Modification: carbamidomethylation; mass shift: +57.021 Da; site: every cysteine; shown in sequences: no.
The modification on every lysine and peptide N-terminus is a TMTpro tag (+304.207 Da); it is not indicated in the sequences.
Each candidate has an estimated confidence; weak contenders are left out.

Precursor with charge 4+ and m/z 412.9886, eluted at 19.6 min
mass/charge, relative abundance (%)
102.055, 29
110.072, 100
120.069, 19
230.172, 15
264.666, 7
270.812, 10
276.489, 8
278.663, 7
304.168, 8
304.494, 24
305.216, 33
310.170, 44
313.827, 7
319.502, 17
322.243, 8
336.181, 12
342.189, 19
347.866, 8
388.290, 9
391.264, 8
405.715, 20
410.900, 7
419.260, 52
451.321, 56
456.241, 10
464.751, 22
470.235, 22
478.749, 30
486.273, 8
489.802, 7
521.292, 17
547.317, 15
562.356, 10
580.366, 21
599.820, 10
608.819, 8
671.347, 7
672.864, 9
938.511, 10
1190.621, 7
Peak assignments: y(1) (451.321), y(2) (580.366), y(5)++ (489.802), y(6)++ (547.317), y(7)+++ (410.900), b(1) (419.260), b(2)++ (278.663), b(3) (671.347), b(3)++ (336.181), b(4)+++ (276.489), b(5)++ (478.749), b(5)+++ (319.502), b(7)++ (599.820), y(2)-H2O (562.356), b(4)-NH3++ (405.715), b(5)-NH3++ (470.235), a(1) (391.264), E immonium (102.055), H immonium (110.072), whole tag (305.216)
Leading candidate: NHDREIEK
ID confidence: very strong, 99%
Not ruled out: none in contention
Calculated mass: 1647.9190 Da
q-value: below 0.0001
Organism: Mus musculus
Neutral mass: 1647.925 Da
Residues the ladder does not order: none

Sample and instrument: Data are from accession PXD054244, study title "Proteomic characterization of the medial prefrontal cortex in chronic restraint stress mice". The sample material stems from Mus musculus. Chronic restraint stress was used to model depression in mice, and proteins of the medial prefrontal cortex were compared between stressed and control mice by TMT-labelled quantitative proteomics. Differential proteins were analysed for functional enrichment, pointing to synaptic function, autophagy and Wnt2b/beta-catenin signalling. The enzyme used for digestion was trypsin. Measured on Orbitrap Fusion Lumos.